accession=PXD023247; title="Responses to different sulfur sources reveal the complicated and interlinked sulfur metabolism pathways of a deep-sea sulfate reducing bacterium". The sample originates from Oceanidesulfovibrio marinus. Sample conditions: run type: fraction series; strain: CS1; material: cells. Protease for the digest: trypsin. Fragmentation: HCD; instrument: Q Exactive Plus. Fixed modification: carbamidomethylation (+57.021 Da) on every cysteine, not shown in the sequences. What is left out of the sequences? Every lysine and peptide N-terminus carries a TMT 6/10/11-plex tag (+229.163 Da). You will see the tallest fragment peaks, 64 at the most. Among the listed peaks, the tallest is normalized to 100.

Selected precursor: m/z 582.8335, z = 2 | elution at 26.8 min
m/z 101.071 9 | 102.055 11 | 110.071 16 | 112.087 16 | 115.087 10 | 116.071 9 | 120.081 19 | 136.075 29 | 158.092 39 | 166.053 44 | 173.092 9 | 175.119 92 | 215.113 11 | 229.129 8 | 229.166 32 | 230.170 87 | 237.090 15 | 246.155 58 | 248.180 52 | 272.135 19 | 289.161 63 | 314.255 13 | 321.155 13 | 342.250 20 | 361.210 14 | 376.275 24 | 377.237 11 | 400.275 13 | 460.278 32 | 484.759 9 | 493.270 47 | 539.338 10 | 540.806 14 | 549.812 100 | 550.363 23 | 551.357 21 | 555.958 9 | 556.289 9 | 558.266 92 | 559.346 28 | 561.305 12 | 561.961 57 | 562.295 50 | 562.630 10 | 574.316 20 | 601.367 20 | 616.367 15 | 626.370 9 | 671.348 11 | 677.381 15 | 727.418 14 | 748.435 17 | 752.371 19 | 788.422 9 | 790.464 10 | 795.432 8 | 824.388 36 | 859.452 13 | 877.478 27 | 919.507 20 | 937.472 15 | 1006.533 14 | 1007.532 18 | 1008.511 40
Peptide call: FAATGIEAR
Probability correct: 0.99
Other candidates: none found
PTMs: only the fixed ones
Molecular formula: C49[13C]4H86N13[15N]O15
Monoisotopic mass: 1163.6502 Da
Error: +2.0 ppm
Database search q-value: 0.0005
Observed mass: 1163.652 Da
Interpreted peaks: 175.119 (y1), 230.170 (tag ion), 246.155 (y2), 158.092 (y1-NH3), 919.507 (b7), 574.316 (prec-NH3^2+), 120.081 (Imm-F), 112.087 (Imm-R-NH3), 677.381 (b5), 102.055 (Imm-E), 377.237 (b1), 790.464 (b6), 788.422 (y8), 229.129 (y2-NH3)